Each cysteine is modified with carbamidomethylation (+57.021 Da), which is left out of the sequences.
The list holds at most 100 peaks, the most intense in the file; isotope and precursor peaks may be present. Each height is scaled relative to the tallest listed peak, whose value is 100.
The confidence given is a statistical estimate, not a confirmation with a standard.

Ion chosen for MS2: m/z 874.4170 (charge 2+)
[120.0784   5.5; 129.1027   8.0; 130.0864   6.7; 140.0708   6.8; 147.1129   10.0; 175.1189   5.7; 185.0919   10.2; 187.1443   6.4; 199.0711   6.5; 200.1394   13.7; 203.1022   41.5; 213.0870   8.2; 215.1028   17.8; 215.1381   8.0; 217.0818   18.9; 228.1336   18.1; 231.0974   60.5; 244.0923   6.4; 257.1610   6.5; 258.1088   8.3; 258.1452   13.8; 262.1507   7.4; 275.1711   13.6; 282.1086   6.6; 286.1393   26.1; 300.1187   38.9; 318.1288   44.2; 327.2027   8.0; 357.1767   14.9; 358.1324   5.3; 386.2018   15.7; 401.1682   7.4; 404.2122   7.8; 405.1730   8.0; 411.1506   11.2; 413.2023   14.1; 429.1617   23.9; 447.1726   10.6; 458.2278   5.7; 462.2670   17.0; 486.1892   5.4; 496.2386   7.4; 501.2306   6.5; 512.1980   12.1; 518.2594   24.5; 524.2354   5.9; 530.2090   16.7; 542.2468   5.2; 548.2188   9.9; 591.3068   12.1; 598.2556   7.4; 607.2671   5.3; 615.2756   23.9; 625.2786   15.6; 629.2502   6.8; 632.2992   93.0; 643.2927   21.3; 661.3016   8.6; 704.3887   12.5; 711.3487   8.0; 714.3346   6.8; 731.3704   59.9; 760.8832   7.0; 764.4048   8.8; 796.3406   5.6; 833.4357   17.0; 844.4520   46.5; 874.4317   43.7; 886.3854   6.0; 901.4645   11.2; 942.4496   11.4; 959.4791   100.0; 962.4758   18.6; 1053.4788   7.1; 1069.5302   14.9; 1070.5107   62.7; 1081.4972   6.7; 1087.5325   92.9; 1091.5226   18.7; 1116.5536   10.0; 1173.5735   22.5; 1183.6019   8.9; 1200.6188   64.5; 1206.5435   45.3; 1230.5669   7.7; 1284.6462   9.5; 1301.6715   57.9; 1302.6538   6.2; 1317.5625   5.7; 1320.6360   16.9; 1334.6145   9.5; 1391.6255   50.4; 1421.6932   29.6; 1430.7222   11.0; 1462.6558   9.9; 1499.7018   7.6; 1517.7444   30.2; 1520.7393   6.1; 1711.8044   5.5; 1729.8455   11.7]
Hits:
* TESETLQDLVNNEQK (0.90)
Modifications: none
Chemical formula: C71H118N20O31
Precursor mass error: -4.4 ppm
Matched intensity: 64%
Backbone bonds with an ion: 13 of 14
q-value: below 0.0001
Protein: Glycolipid transfer protein domain-containing protein (SMACR_01205, A0A8S8ZVZ2)
Protein positions: 80-94
Neutral mass: 1746.819 Da
Specificity: one end was not made by the enzyme
Order taken from the database: T1-E2
Peak labels: y1-H2O at 129.1027 | y1-NH3 at 130.0864 | y1 at 147.1129 | int(TL-CO) at 187.1443 | int(ES-H2O) at 199.0711 | a2 at 203.1022 | b2-H2O at 213.0870 | int(TL) at 215.1381 | int(ES) at 217.0818 | b2 at 231.0974 | int(QD) at 244.0923 | y2-H2O at 257.1610 | int(EQ) at 258.1088 | y2-NH3 at 258.1452 | y2 at 275.1711 | b3-H2O at 300.1187 | b3 at 318.1288 | int(LVN) at 327.2027 | int(LQD) at 357.1767 | int(NNE) at 358.1324 | y3-H2O at 386.2018 | y3 at 404.2122 | b4-H2O at 429.1617 | b4 at 447.1726 | int(TLQD) at 458.2278 | y4-NH3 at 501.2306 | y4 at 518.2594 | b5-H2O at 530.2090 | b5 at 548.2188 | y5-NH3 at 615.2756 | y5 at 632.2992 | b6-H2O at 643.2927 | b6 at 661.3016 | y6-NH3 at 714.3346 | y6 at 731.3704 | y7 at 844.4520 | b8-H2O at 886.3854 | y8-NH3 at 942.4496 | y8 at 959.4791 | y9-H2O at 1069.5302 | y9-NH3 at 1070.5107 | y9 at 1087.5325 | b10 at 1116.5536 | y10-NH3 at 1183.6019 | y10 at 1200.6188 | y11-NH3 at 1284.6462 | y11 at 1301.6715 | y12 at 1430.7222 | y13 at 1517.7444

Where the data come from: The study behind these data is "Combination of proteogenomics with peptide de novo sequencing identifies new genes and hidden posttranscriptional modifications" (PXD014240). The material is from Sordaria macrospora. Conditions of this sample: strain: R19027 (wild type); genotype: wild type; genome: PRJNA391581; material: mycelium; time: 7 days; medium: BMM liquid medium; method: trypsin digestion, pH 8. Proteins were digested with trypsin.